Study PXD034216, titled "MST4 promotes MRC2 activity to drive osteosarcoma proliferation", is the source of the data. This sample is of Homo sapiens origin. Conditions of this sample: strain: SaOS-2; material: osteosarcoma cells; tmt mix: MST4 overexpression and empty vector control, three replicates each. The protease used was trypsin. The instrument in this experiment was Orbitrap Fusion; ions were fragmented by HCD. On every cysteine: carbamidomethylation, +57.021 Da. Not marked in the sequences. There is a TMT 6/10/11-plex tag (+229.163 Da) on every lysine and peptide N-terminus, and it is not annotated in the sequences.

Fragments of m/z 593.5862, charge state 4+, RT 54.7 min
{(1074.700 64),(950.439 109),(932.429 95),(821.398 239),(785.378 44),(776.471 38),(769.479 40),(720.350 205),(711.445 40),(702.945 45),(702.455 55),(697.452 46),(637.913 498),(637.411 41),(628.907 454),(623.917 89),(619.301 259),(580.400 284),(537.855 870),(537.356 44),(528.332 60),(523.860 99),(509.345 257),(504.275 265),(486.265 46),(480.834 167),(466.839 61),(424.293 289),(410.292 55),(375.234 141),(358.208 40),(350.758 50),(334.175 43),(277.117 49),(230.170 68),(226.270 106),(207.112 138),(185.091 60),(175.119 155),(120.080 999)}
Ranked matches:
* KLFIGGLSFETTDESLR, probability 0.99
Modified residues: only the fixed ones
Theoretical neutral mass: 2370.3201 Da
Precursor error: -1.8 ppm
Intensity explained: 80%
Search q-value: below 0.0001
Measured neutral mass: 2370.316 Da
Residues whose order the peaks leave open: K1-L2, L7-S8, S15-L16
Identified fragments:
{(1074.700 64) <b6>,(950.439 109) <y8>,(932.429 95) <y8-H2O>,(821.398 239) <y7>,(785.378 44) <n/a>,(776.471 38) <n/a>,(769.479 40) <n/a>,(720.350 205) <y6>,(711.445 40) <b9^2+>,(702.945 45) <n/a>,(702.455 55) <n/a>,(697.452 46) <n/a>,(637.913 498) <b8^2+>,(637.411 41) <n/a>,(628.907 454) <b8-H2O^2+>,(623.917 89) <n/a>,(619.301 259) <y5>,(580.400 284) <n/a>,(537.855 870) <b6^2+>,(537.356 44) <n/a>,(528.332 60) <n/a>,(523.860 99) <n/a>,(509.345 257) <b5^2+>,(504.275 265) <y4>,(486.265 46) <y4-H2O>,(480.834 167) <b4^2+>,(466.839 61) <n/a>,(424.293 289) <b3^2+>,(410.292 55) <n/a>,(375.234 141) <y3>,(358.208 40) <y3-NH3>,(350.758 50) <b2^2+>,(334.175 43) <n/a>,(277.117 49) <FE internal>,(230.170 68) <cleaved tag>,(226.270 106) <n/a>,(207.112 138) <n/a>,(185.091 60) <n/a>,(175.119 155) <y1>,(120.080 999) <immonium F>}